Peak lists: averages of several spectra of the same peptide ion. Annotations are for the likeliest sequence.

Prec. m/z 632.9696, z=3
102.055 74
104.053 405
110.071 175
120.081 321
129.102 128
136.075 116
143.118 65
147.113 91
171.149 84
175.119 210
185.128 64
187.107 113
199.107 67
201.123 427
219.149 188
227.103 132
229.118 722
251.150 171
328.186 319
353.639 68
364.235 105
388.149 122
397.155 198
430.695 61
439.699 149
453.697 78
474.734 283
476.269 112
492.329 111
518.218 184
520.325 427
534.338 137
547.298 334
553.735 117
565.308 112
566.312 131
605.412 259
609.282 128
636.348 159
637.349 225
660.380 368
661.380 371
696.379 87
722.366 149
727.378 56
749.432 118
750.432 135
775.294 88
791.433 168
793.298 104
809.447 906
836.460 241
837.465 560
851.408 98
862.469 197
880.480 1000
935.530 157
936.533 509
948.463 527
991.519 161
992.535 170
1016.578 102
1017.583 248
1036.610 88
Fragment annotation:
- y_1 +K, 147.11
- y_4 +SLE, 476.27
- y_7 +MIA, 791.43
- y_8 +A, 862.47
- y_9 +E, 991.52
- b_6^2, 353.64
- b_7 +S, 793.30
- b_7^2, 397.16
- b_8^2 +L, 453.70
- b_9^2 +E, 518.22
- b_10^2 +A, 553.74
- y_1-H2O, 129.10
- b_7-H2O, 775.29
- b_7-H2O^2, 388.15
- Imm-E, 102.06
- Imm-M, 104.05
- Imm-H, 110.07
- y_9 13C, 992.54
Top hit: MHEHGNSLEAMIASLEK
Posterior probability: 99%
Other possibilities: none close
PTMs: none | Chemical formula: C79H129N23O27S2 | Theoretical neutral mass: 1895.8870 Da | Matched intensity: 19% | Bond coverage: 7 of 16 | Organism: Escherichia coli

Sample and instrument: Sample organism: Escherichia coli. The fragmentation method was HCD.